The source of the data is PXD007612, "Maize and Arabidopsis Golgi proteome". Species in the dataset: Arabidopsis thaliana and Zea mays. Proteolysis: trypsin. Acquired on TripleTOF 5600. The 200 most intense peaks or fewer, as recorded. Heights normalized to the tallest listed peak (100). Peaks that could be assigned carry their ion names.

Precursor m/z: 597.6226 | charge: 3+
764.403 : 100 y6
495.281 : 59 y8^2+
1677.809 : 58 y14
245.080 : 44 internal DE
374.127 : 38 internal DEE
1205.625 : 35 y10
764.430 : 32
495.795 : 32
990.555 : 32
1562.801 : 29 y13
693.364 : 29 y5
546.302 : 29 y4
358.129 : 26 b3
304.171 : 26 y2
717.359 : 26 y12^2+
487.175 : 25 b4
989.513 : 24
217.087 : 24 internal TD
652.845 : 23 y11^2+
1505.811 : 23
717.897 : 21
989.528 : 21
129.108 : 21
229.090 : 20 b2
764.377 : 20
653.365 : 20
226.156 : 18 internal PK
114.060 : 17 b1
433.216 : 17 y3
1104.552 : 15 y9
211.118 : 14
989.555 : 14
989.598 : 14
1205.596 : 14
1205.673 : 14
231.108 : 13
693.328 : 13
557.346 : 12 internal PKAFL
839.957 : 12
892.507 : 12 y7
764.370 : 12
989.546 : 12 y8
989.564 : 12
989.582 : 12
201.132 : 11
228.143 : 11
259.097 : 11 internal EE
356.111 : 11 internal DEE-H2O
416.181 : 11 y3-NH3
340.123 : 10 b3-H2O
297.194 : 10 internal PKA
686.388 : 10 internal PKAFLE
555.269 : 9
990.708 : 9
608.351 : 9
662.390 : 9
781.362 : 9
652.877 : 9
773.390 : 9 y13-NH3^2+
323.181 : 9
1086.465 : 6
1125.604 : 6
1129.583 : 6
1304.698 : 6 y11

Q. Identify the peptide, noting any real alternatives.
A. [Acetyl]-ADEEVTDPKAFLEER, probability 0.99

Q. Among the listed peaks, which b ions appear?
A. b1, b2, b3 and b4.

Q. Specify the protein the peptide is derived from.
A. Cytochrome b-c1 complex subunit 6 (QCR6_4, A0A3L6EX67, Zea mays), residues 20 to 34; number of other genes with the same peptide: 1.